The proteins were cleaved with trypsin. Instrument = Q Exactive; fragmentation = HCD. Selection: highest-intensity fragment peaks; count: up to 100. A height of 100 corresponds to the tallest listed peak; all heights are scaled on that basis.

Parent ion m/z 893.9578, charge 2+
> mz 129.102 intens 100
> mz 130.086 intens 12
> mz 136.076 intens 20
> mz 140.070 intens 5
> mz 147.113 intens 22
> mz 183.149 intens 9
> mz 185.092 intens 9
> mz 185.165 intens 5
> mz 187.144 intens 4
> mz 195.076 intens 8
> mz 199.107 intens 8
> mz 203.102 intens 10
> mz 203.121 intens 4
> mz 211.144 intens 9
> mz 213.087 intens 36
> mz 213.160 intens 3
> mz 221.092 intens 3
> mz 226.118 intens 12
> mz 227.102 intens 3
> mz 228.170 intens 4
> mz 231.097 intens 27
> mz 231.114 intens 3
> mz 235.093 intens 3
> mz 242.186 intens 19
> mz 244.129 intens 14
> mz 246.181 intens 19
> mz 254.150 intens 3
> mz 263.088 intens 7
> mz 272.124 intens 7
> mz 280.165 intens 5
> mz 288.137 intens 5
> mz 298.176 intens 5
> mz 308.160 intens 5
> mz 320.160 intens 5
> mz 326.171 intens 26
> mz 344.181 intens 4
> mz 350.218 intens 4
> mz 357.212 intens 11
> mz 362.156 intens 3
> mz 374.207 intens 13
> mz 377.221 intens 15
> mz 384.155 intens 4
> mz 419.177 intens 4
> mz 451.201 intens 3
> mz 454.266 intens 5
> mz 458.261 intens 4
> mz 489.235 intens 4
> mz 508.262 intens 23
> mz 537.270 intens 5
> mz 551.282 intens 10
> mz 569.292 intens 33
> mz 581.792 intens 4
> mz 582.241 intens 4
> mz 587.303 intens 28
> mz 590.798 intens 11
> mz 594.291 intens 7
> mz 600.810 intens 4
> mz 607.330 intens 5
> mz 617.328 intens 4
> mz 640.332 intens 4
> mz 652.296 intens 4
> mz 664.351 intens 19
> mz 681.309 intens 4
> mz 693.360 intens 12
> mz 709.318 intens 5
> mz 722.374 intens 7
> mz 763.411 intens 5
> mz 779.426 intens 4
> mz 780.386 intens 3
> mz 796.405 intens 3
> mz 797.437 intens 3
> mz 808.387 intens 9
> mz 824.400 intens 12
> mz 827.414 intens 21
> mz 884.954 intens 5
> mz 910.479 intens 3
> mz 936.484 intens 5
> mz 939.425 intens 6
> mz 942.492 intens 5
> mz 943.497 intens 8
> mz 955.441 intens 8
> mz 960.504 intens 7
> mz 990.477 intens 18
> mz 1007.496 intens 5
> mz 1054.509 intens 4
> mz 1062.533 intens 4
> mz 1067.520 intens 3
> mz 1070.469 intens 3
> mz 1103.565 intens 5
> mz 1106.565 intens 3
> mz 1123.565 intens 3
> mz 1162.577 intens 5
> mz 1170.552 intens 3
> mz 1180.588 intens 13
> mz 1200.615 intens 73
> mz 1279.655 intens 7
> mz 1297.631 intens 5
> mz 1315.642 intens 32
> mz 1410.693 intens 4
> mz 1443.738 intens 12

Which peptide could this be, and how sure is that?
1) ETIKDPLYYGVMMVK (very strong)

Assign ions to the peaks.
129.102 → y_1-H2O
130.086 → y_1-NH3
136.076 → imm. Y
147.113 → y_1
183.149 → PL-CO internal
203.102 → a_2
203.121 → VM-CO internal
211.144 → PL internal
213.087 → b_2-H2O
221.092 → YG internal
228.170 → y_2-H2O
231.097 → b_2
231.114 → VM internal
235.093 → MM-CO internal
242.186 → IK internal
244.129 → KD internal
246.181 → y_2
263.088 → MM internal
288.137 → GVM internal
320.160 → YGV internal
326.171 → b_3-H2O
344.181 → b_3
357.212 → IKD internal
362.156 → VMM internal
374.207 → PLY internal
377.221 → y_3
384.155 → YYG internal
419.177 → GVMM internal
451.201 → YGVM internal
454.266 → b_4-H2O
458.261 → TIKD internal
489.235 → DPLY internal
508.262 → y_4
537.270 → PLYY internal
569.292 → b_5-H2O
581.792 → b_10-H2O²⁺
587.303 → b_5
590.798 → b_10²⁺
594.291 → PLYYG internal
600.810 → y_10²⁺
607.330 → y_5
640.332 → b_11²⁺
664.351 → y_6
693.360 → PLYYGV internal
722.374 → y_12²⁺
779.426 → b_7-H2O
797.437 → b_7
827.414 → y_7
884.954 → precursor-H2O²⁺
942.492 → b_8-H2O
960.504 → b_8
990.477 → y_8
1103.565 → y_9
1123.565 → b_9
1162.577 → b_10-H2O
1180.588 → b_10
1200.615 → y_10
1279.655 → b_11
1297.631 → y_11-H2O
1315.642 → y_11
1410.693 → b_12
1443.738 → y_12

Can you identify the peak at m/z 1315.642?
The peak at m/z 1315.642 belongs to y_11, i.e. the last 11 residues (DPLYYGVMMVK), charge 1+.

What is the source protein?
Phosphate acetyltransferase (pta, O52593, Acetivibrio thermocellus), residues 98 to 112.

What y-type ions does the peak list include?
y1, y2, y3, y4, y5, y6, y7, y8, y9, y10, y11 and y12.

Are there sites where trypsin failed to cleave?
1 missed: after K4.